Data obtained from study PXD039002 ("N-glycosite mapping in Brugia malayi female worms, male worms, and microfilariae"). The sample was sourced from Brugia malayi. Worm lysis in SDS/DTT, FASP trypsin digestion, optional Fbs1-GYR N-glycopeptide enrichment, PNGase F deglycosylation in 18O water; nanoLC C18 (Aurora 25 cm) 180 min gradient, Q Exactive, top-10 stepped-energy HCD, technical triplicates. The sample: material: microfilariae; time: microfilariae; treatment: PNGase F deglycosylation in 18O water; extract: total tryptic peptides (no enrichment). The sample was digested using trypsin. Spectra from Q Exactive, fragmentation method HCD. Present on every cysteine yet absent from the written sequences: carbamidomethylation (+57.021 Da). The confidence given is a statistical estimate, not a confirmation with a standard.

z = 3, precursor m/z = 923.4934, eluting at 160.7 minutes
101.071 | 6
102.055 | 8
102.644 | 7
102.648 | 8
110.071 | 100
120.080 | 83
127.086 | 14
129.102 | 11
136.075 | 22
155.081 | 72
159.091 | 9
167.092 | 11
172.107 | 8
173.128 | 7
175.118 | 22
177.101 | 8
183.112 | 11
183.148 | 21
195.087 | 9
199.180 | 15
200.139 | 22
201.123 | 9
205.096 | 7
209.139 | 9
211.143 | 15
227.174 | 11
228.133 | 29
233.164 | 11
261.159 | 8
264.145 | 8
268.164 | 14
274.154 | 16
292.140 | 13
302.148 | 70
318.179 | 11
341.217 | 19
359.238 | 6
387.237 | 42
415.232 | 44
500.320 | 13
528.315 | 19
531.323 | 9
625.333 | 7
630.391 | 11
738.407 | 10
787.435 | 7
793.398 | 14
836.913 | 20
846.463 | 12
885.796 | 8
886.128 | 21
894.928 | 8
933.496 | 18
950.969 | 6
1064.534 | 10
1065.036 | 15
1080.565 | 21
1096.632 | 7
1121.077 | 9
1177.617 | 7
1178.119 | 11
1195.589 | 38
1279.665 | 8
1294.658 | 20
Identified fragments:
102.06	E immonium
110.07	H immonium
120.08	F immonium
127.09	internal-PG-CO
155.08	internal-PG
167.09	internal-GH-CO
173.13	internal-VT-CO
175.12	y1
177.10	internal-GF-CO
183.11	internal-VT-H2O
183.15	a2
195.09	internal-GH
199.18	internal-LI-CO
200.14	internal-IN-CO
201.12	internal-VT
205.10	internal-GF
211.14	b2
227.17	internal-LI
228.13	internal-IN
233.16	internal-FL-CO
261.16	internal-FL
268.16	b3
292.14	internal-PGH
302.15	internal-PGF
318.18	internal-GFL
341.22	internal-LIN
359.24	y3
387.24	a4
415.23	b4
500.32	a5
528.32	b5
531.32	y5
630.39	y6
787.44	b15^2+
793.40	y15^2+
836.91	y16^2+
846.46	y8
885.80	y25^3+
886.13	y25^3+ isotope
933.50	y9
950.97	y18^2+
1064.53	y20^2+
1065.04	y20^2+ isotope
1080.57	y10
1096.63	b10
1121.08	y21^2+
1177.62	y22^2+
1178.12	y22^2+ isotope
1195.59	y11
1279.67	y24^2+
1294.66	y12
Suggested sequence: LPGFLINLIDSPGHVDFSSEVTAALR
How sure: near certain, 99%
Elemental formula: C126H198N32O38 | Intensity explained: 89% | Cleavages seen: 18 of 25 | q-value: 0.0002 | Protein match: BMA-EEF-2 (bma-eef-2, A0A0H5S693) | Residues: 107-132 | Species: Brugia malayi | Precursor neutral mass: 2767.458 Da